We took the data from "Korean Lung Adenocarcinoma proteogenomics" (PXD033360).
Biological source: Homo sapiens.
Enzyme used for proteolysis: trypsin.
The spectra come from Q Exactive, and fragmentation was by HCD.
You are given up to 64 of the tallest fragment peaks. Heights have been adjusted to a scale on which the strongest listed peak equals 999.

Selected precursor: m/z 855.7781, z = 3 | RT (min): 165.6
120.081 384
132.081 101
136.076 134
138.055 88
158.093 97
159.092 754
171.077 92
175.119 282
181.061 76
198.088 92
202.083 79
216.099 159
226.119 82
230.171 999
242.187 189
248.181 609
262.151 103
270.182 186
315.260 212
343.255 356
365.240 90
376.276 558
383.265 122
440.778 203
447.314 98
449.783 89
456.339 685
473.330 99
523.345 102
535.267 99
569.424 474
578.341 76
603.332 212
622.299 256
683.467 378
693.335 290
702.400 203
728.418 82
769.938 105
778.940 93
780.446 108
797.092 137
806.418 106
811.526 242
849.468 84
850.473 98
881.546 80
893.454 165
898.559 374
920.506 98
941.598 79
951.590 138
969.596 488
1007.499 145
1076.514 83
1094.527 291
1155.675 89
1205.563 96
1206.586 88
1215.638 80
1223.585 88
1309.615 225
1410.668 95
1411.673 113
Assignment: (+229.16)-LILNQSAWTSQSNSLASC(+57.02)LSR
ID confidence: confident, 99%
Mods: a TMT 6/10/11-plex tag on the N-terminus and carbamidomethylation on C18
Precursor error: -3.7 ppm
Intensity explained: 62%
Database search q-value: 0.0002
Protein: Ubiquitin carboxyl-terminal hydrolase 38 (USP38, Q8NB14)
Residues: 415-435
Neutral mass: 2564.312 Da
Stretches of unproven order: S10-Q11, C18-L19
Peak labels:
175.119 → y1
262.151 → y2
535.267 → y4
622.299 → y5
693.335 → y6
806.418 → y7
893.454 → y8
1007.499 → y9
1094.527 → y10
1309.615 → y12
1410.668 → y13
343.255 → b1
456.339 → b2
569.424 → b3
683.467 → b4
811.526 → b5
898.559 → b6
969.596 → b7
1155.675 → b8
158.093 → y1-NH3
1076.514 → y10-H2O
1205.563 → y11-NH3
951.590 → b7-H2O
315.260 → a1
941.598 → a7
198.088 → QS-H2O internal
202.083 → SN internal
216.099 → QS internal
159.092 → Imm-W
230.171 → intact tag
1411.673 → y13 isotope